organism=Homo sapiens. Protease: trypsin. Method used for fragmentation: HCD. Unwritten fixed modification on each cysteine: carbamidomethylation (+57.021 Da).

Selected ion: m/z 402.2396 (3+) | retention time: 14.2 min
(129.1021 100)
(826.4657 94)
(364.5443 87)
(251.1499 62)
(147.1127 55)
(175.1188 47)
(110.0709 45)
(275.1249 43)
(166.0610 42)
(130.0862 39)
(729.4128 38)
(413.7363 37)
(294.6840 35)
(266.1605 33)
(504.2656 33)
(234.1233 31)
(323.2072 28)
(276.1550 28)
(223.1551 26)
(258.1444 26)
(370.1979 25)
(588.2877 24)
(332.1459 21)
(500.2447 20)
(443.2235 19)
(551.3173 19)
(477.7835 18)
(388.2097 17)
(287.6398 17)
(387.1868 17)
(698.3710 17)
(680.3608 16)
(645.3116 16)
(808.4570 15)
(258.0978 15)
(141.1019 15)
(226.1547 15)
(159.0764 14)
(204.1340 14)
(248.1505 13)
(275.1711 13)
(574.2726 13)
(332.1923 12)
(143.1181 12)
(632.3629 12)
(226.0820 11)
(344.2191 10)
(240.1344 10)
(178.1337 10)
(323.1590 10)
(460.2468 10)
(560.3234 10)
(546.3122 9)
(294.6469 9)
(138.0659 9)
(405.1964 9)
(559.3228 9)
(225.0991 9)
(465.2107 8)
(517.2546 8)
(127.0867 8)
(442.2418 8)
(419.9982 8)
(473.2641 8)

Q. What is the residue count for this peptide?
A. A total of 10 residues.

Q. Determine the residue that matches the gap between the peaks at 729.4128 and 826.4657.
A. Peak-to-peak difference 97.0529; matches proline (P), residue mass 97.0528.

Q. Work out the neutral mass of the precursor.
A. Result 1203.697 Da; calc: (m/z − 1.00728) × 3.

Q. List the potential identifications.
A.
1. LHKPPKVQ[+0.9840]EK [firm]

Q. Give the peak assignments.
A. imm H = 110.0709 | y1-H2O = 129.1021 | y1-NH3 = 130.0862 | y1 = 147.1127 | a2 = 223.1551 | b2 = 251.1499 | y2-H2O = 258.1444 | y2 = 276.1550 | int KPP = 323.2072 | y9 3+ = 364.5443 | y3-H2O = 387.1868 | y3 = 405.1964 | y7 2+ = 413.7363 | y8 2+ = 477.7835 | y4 = 504.2656 | y9 2+ = 546.3122 | int PPKVQ[+0.9840] = 551.3173 | y5 = 632.3629 | int PPKVQ[+0.9840]E = 680.3608 | y6 = 729.4128 | y7-H2O = 808.4570 | y7 = 826.4657